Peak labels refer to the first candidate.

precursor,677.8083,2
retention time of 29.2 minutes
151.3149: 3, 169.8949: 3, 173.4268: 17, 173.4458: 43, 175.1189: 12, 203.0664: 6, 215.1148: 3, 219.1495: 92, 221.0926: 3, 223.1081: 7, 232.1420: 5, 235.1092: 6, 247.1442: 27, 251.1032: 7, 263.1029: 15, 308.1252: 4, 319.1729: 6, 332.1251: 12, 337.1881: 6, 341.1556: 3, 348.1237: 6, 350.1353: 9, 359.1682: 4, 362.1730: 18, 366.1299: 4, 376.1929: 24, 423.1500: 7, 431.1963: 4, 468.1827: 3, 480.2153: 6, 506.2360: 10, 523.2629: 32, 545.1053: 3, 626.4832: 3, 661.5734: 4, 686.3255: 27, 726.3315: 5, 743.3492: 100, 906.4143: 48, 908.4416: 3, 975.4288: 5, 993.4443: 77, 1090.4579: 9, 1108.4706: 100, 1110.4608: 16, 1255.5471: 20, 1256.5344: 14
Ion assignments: 175.1189: y_1; 203.0664: internal-DS; 215.1148: y_2-NH3; 219.1495: a_2; 221.0926: internal-YG; 223.1081: internal-SY-CO; 232.1420: y_2; 235.1092: internal-FD-CO; 247.1442: b_2; 251.1032: internal-SY; 263.1029: internal-FD; 308.1252: internal-SYG; 319.1729: y_3; 332.1251: internal-FDS-H2O; 350.1353: internal-FDS; 359.1682: y_4-NH3; 362.1730: b_3; 366.1299: internal-DSY; 376.1929: y_4; 423.1500: internal-DSYG; 431.1963: b_4-H2O; 506.2360: y_5-NH3; 523.2629: y_5; 686.3255: y_6; 743.3492: y_7; 906.4143: y_8; 975.4288: y_9-H2O; 993.4443: y_9; 1090.4579: y_10-H2O; 1108.4706: y_10; 1255.5471: y_11
Sequences that fit:
  VFDSYGYFGSGR (very strong)
Calculated mass: 1353.5990 Da | Precursor mass error: +2.3 ppm | Explained intensity: 84% | Bonds covered: 11 of 11 | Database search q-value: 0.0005 | From protein: asparaginase (ansB, Q182K2) | Location: 275-286

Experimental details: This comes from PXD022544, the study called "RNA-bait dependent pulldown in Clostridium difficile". The sample was prepared from Clostridioides difficile 630. Recorded for this sample: strain: 630; material: cell lysate; extract: RNA-bait pull-down eluate (streptavidin beads). Protease: trypsin. Run on Orbitrap Fusion, fragmented with HCD.